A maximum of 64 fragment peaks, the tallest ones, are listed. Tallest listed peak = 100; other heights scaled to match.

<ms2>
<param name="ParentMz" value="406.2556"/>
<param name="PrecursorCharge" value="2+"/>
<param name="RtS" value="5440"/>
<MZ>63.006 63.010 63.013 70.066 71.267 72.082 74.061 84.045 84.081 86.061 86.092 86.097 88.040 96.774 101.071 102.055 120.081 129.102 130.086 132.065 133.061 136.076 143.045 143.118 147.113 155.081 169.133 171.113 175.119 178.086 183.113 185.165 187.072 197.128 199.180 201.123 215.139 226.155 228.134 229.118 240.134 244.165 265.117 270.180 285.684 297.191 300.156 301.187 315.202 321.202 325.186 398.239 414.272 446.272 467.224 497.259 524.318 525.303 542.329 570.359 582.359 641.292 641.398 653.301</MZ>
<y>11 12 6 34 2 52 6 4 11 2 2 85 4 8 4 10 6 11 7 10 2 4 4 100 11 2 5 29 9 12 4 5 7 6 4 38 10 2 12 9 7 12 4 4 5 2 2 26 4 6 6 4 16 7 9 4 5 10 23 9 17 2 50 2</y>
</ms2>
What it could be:
1. GLVQIGPK	0.99
Modified residues: none | Chemical formula: C37H66N10O10 | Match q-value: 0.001 | Stretches of unproven order: G1-L2
Interpreted peaks:
* 70.066 = imm P
* 72.082 = imm V
* 84.045 = imm Q-NH3
* 84.081 = imm K-NH3
* 86.097 = imm L/I
* 101.071 = imm Q
* 129.102 = y1-H2O
* 130.086 = y1-NH3
* 143.118 = a2
* 147.113 = y1
* 155.081 = internal-GP
* 171.113 = b2
* 226.155 = y2-H2O
* 228.134 = internal-VQ
* 244.165 = y2
* 270.180 = b3
* 301.187 = y3
* 321.202 = y6++
* 398.239 = b4
* 414.272 = y4
* 525.303 = y5-NH3
* 542.329 = y5
* 641.398 = y6

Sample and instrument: The sample was digested using trypsin. The measurements used Q Exactive as the mass spectrometer and HCD for fragmentation.